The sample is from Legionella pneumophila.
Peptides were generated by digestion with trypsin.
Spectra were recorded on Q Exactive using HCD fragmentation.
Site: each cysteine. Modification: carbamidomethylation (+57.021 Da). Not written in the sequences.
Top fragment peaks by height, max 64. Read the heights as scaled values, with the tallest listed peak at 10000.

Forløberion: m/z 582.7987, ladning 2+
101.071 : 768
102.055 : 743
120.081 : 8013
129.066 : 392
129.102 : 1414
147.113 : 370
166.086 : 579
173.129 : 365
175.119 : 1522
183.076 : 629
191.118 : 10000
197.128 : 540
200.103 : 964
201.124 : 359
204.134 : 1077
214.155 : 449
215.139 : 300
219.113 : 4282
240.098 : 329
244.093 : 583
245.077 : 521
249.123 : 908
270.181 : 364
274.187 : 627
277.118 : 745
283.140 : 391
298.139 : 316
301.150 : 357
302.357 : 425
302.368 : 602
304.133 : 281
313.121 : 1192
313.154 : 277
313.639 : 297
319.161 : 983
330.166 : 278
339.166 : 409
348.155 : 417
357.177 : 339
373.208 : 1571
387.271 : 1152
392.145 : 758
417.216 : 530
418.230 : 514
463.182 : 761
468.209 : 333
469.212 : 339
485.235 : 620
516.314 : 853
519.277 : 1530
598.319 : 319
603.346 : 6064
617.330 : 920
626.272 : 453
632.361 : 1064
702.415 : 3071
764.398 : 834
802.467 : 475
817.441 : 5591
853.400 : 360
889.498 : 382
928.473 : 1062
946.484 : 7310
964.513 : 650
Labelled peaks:
175.119,y1
274.187,y2
387.271,y3
516.314,y4
603.346,y5
702.415,y6
817.441,y7
946.484,y8
219.113,b2
348.155,b3
463.182,b4
928.473,y8-H2O
191.118,a2
245.077,internal ED
249.123,internal FE-CO
277.118,internal FE
330.166,internal SEL
392.145,internal FED
102.055,Imm-E
120.081,Imm-F
Putative IDs:
  AFEDVSELVR	near certain
Calculated mass: 1163.5823 Da
Share of listed intensity explained: 68%
Measured neutral mass: 1163.583 Da
Apparently also in the isolation window: QINELEQSGLITVDGK (3+, m/z 581.98): y1 147.113, y2 204.134, y3 319.161, y4 418.230, b4 485.235, y5 519.277, b5 598.319, y6 632.361, y8 802.467, y9 889.498